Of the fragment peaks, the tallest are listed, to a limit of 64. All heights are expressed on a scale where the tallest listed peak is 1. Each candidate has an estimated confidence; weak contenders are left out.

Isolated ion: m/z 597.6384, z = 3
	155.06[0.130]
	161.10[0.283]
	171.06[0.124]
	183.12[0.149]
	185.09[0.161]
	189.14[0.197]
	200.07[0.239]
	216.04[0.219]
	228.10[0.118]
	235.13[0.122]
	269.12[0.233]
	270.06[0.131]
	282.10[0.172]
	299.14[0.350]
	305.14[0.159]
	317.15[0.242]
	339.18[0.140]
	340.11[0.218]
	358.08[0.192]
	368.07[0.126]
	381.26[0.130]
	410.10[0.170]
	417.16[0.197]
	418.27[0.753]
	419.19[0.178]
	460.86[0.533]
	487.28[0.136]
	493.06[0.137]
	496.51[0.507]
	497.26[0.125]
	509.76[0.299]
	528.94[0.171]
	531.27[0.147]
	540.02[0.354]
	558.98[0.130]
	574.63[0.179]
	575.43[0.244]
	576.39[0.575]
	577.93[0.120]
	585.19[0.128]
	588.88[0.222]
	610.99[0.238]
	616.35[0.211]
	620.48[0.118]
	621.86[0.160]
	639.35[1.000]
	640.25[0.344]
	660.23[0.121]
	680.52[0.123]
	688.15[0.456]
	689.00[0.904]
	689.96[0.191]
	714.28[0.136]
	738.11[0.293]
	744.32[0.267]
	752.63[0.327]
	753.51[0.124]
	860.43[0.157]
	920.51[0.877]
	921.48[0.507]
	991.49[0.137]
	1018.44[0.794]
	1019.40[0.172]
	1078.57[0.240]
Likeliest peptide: TSQVGAASAPAK(+8.01)ES(+79.97)PR(+10.01)K(+8.01)
Est. probability: 0.99
PTMs: a heavy SILAC label on K12, phosphorylation on S14, a heavy SILAC label on R16 and a heavy SILAC label on K17
Calculated mass: 1789.8934 Da
Share of listed intensity explained: 47%
Protein match: Treacle protein (TCOF1, Q13428)
Location: 368-384
Species: Homo sapiens
Neutral mass: 1789.893 Da
Matched peaks: y1 = 155.06, y3 = 418.27, y4 = 585.19, y5 = 714.28, y8 = 1018.44, y8++ = 509.76, y10++ = 588.88, y12++ = 660.23, y13++ = 688.15, y14++ = 738.11, b2 = 189.14, b3 = 317.15, y4-H3PO4 = 487.28, y5-H3PO4 = 616.35, y8-H3PO4++ = 460.86, y9-H3PO4++ = 496.51, y10-H3PO4 = 1078.57, y11-H3PO4++ = 575.43, y12-H3PO4++ = 610.99, y13-H3PO4++ = 639.35, b2-H2O = 171.06, b3-H2O = 299.14, a2 or y2++ = 161.10, y3 isotope = 419.19, y8 isotope = 1019.40

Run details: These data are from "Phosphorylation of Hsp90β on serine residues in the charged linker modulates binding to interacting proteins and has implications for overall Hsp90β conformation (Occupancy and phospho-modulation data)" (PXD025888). Organism of origin: Homo sapiens. Measurements were performed with Orbitrap Fusion as the instrument. Fragment masses are of low resolution, good to about 0.5 m/z.